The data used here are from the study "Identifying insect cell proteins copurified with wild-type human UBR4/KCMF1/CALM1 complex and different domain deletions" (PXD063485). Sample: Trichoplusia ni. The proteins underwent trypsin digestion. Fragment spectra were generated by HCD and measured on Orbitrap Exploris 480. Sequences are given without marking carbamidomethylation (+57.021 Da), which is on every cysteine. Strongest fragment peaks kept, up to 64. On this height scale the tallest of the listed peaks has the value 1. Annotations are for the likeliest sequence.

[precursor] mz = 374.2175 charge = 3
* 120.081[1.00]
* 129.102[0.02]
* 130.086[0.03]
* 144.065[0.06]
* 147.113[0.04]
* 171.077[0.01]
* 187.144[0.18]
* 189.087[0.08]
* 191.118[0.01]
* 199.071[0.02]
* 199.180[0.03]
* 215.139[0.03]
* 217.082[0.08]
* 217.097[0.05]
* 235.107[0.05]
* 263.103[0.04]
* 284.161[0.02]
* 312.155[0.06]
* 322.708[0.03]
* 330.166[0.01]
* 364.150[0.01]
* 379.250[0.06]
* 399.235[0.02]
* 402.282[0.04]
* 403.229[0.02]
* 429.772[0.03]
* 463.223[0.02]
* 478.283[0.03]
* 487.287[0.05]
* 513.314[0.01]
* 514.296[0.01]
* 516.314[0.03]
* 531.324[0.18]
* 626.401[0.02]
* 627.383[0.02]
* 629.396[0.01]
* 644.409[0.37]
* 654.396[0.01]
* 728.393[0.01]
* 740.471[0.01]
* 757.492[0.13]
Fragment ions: y1 +K 147.113 | y3 +RV 402.282 | y4 +E 531.324 | y5 +L 644.409 | y5(2+) 322.708 | y6 +L 757.492 | y6(2+) 379.250 | y7(2+) +T 429.772 | y8(2+) +D 487.287 | b2 +FD 263.103 | b3 +T 364.150 | y1-H2O 129.102 | y1-NH3 130.086 | y4-H2O 513.314 | y4-NH3 514.296 | y5-H2O 626.401 | y5-NH3 627.383 | y6-NH3 740.471 | y8-H2O(2+) 478.283 | a2 235.107 | internal TL-CO 187.144 | internal DT-CO 189.087 | internal DT-H2O 199.071 | internal TL 215.139 | internal DT 217.082 | internal DTL-H2O 312.155 | internal DTL 330.166 | internal LER 399.235 | Imm-F 120.081
Match: FDTLLERVK 99%
Molecular formula: C51H85N13O15; Precursor mass error: +1.7 ppm; Matched intensity: 91%; Bond coverage: 7 of 8; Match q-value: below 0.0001; Source protein: Eukaryotic translation initiation factor 4 gamma 3 isoform X1 (LOC113495640, A0A7E5VPR5); Position in protein: 1026-1034; Residues the ladder does not order: R7-V8